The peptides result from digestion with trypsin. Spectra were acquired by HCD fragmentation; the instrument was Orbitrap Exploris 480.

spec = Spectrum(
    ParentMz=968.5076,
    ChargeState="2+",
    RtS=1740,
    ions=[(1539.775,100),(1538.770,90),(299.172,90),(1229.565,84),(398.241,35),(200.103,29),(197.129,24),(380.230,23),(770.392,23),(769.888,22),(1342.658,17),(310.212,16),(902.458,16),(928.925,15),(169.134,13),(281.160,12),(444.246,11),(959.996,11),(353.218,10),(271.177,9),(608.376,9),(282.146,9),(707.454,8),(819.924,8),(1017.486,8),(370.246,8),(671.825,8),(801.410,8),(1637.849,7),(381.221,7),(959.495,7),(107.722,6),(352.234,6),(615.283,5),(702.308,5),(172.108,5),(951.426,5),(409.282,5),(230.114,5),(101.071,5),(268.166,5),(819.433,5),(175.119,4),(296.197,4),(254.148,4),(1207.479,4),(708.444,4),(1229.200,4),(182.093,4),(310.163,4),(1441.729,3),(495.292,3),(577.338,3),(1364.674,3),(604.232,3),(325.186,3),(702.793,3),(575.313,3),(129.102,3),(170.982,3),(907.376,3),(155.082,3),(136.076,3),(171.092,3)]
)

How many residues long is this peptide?
The peptide is 18 residues long.

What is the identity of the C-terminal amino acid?
The residue is arginine (R).

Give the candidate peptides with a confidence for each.
QAVVPVLPDDTPETLADR - very high

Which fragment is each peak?
y1 +R: 175.119
y5: 575.313
y7 +PE: 801.410
y8 +T: 902.458
y9 +D: 1017.486
y11 +PD: 1229.565
y11^2+: 615.283
y12 +L: 1342.658
y12^2+: 671.825
y13 +V: 1441.729
y14 +P: 1538.770
y14^2+: 769.888
y15 +V: 1637.849
b2 +QA: 200.103
b3 +V: 299.172
b4 +V: 398.241
b5 +P: 495.292
b2-18: 182.093
b3-18: 281.160
b3-17: 282.146
b4-18: 380.230
b6-17: 577.338
a1: 101.071
a2: 172.108
a3: 271.177
a4: 370.246
parent-18^2+: 959.495
parent-17^2+: 959.996
int. VP-28: 169.134
int. VP: 197.129
int. VVP: 296.197
int. PVL: 310.212
int. VPVL: 409.282
y14^2+ isotope: 770.392
y14 isotope: 1539.775

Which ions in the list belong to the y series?
y1, y5, y7, y8, y9, y11, y12, y13, y14 and y15.